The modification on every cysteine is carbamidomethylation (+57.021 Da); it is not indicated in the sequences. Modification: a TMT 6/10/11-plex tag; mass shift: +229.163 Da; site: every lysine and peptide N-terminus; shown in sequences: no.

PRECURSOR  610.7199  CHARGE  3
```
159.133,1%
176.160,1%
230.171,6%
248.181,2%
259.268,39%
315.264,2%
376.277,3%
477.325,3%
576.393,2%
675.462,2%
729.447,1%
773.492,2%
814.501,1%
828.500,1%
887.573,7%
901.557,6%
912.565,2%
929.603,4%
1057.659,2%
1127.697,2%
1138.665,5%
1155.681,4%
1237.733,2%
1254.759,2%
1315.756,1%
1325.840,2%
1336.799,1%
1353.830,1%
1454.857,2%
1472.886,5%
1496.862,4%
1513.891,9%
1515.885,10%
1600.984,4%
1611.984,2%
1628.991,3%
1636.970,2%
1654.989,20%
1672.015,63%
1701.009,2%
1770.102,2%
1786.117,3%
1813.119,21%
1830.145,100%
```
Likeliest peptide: KGERPEVVTK [0.90]
Modified residues: only the fixed ones
Chemical formula: C73[13C]12H147N18[15N]3O22
Precursor error: +1.9 ppm
Bonds covered: 6 of 9
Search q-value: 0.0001
Protein match: Putative Rieske 2Fe-2S iron-sulfur protein YhfW (yhfW, O07622)
Neutral mass: 1829.138 Da
Stretches of unproven order: K1-E3, P5-E6
Peak assignments: whole tag 230.171; y1 376.277; y2 477.325; y3 576.393; y4 675.462; b3 773.492; y6 901.557; b4-NH3 912.565; b4 929.603; y7 1057.659; a6 1127.697; b6-NH3 1138.665; b6 1155.681; b7-NH3 1237.733; b7 1254.759; a8 1325.840; b8-NH3 1336.799; b8 1353.830; prec 1830.145

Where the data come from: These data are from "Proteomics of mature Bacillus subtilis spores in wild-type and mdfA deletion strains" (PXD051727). organism=Bacillus subtilis PY79. Cleavage enzyme: trypsin. The experiment used Orbitrap Fusion as its mass spectrometer.